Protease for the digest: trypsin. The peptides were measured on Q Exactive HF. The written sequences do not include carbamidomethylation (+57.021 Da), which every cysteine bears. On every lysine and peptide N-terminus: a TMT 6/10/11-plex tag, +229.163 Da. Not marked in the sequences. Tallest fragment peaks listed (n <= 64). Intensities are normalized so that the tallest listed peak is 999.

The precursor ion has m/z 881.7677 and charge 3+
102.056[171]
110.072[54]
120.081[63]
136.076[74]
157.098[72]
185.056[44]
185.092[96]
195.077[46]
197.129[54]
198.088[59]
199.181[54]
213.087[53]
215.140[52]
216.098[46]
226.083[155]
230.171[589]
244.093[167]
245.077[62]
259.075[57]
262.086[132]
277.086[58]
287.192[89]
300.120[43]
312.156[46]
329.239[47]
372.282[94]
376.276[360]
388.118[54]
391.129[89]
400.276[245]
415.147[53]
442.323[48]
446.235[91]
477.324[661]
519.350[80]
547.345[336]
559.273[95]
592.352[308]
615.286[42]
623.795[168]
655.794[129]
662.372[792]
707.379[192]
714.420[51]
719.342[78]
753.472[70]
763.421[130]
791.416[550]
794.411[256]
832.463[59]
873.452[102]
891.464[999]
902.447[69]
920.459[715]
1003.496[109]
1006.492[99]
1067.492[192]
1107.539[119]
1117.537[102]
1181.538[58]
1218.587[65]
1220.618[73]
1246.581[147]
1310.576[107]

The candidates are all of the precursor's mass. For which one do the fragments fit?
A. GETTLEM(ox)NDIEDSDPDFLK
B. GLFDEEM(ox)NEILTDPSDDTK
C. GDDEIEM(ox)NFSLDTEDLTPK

GLFDEEM(ox)NEILTDPSDDTK, labeled B.

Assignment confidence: 0.99
What each peak is: 376.276 -> y1, 477.324 -> y2, 592.352 -> y3, 707.379 -> y4, 794.411 -> y5, 891.464 -> y6, 446.235 -> y6++, 1006.492 -> y7, 1107.539 -> y8, 1220.618 -> y9, 287.192 -> b1, 400.276 -> b2, 547.345 -> b3, 662.372 -> b4, 791.416 -> b5, 920.459 -> b6, 1067.492 -> b7, 1181.538 -> b8, 1310.576 -> b9, 873.452 -> y6-H2O, 902.447 -> b6-H2O, 1003.496 -> b7-CH4SO, 1117.537 -> b8-CH4SO, 1246.581 -> b9-CH4SO, 372.282 -> a2, 519.350 -> a3, 763.421 -> a5, 157.098 -> int(PS-CO), 185.092 -> int(PS), 197.129 -> int(LT-H2O), 213.087 -> int(DP), 215.140 -> int(LT), 216.098 -> int(NE-CO), 226.083 -> int(NE-H2O), 244.093 -> int(NE), 245.077 -> int(DE), 259.075 -> int(EM(ox)-H2O), 262.086 -> int(M(ox)N), 277.086 -> int(EM(ox)), 300.120 -> int(DPS), 391.129 -> int(EM(ox)N), 415.147 -> int(DPSD), 102.056 -> imm(E), 120.081 -> imm(F), 230.171 -> cleaved tag